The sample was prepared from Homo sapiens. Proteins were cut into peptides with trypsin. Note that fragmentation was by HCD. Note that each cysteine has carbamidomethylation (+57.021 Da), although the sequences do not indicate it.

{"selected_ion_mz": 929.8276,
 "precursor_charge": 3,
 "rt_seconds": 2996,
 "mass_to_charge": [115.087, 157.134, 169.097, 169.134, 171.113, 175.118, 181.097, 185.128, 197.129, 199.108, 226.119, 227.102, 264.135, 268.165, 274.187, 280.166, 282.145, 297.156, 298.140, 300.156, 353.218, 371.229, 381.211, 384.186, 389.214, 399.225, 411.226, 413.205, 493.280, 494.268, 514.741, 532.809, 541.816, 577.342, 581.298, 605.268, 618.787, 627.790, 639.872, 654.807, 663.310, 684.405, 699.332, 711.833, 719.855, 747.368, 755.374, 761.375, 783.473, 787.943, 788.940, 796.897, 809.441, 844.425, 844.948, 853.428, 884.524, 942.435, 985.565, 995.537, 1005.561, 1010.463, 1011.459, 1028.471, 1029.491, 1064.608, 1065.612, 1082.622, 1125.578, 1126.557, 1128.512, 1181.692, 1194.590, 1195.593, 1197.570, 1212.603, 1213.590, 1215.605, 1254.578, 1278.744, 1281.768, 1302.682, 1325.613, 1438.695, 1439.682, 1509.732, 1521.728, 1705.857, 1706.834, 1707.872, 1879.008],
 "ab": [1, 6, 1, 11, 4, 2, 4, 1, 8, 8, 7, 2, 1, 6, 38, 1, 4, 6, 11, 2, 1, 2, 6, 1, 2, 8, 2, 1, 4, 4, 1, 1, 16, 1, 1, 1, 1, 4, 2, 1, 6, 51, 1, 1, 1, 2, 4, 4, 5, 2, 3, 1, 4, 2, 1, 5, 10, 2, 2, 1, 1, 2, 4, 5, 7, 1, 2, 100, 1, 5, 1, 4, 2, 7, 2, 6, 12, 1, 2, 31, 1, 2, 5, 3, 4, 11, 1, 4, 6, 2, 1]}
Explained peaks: {"y1 +R": 175.118, "y2 +V": 274.187, "y3 +D": 389.214, "y6 +PVV": 684.405, "y7 +V": 783.473, "y8 +T": 884.524, "y9 +T": 985.565, "y9^2+": 493.280, "y10 +P": 1082.622, "y10^2+": 541.816, "y11 +V": 1181.692, "y12 +P": 1278.744, "y12^2+": 639.872, "y15^2+ +PQA": 787.943, "b2 +AI": 185.128, "b11": 1126.557, "b12 +S": 1213.590, "b14 +PQ": 1438.695, "b14^2+": 719.855, "b15 +A": 1509.732, "b15^2+": 755.374, "b17 +PV": 1705.857, "b17^2+": 853.428, "y10-H2O": 1064.608, "y10-NH3": 1065.612, "y10-H2O^2+": 532.809, "b12-H2O": 1195.593, "b17-H2O^2+": 844.425, "a2": 157.134, "internal AP": 169.097, "internal PV-CO": 169.134, "internal PT-CO": 171.113, "internal PT-H2O": 181.097, "internal PV": 197.129, "internal PT": 199.108, "internal PQ": 226.119, "internal APV": 268.165, "internal PTT-H2O": 282.145, "internal PQA": 297.156, "internal PTT": 300.156, "internal SPQA": 384.186, "internal VPTT": 399.225, "internal PVVD": 411.226, "internal PTVN(deam)": 413.205}
Proposed peptide: AIPTVN(deam)HSGTFSPQAPVPTTVPVVDVR
Est. probability: 85%
Other contenders: AIPTVNHSGTFSPQ(deam)APVPTTVPVVDVR, 10%
Modified residues: deamidation on N6
Chemical formula: C125H199N33O39
Monoisotopic mass: 2786.4603 Da
Intensity explained: 77%
Bond coverage: 14 of 26
Source protein: Serine/threonine-protein kinase N2 (PKN2, Q16513)
Neutral mass: 2786.461 Da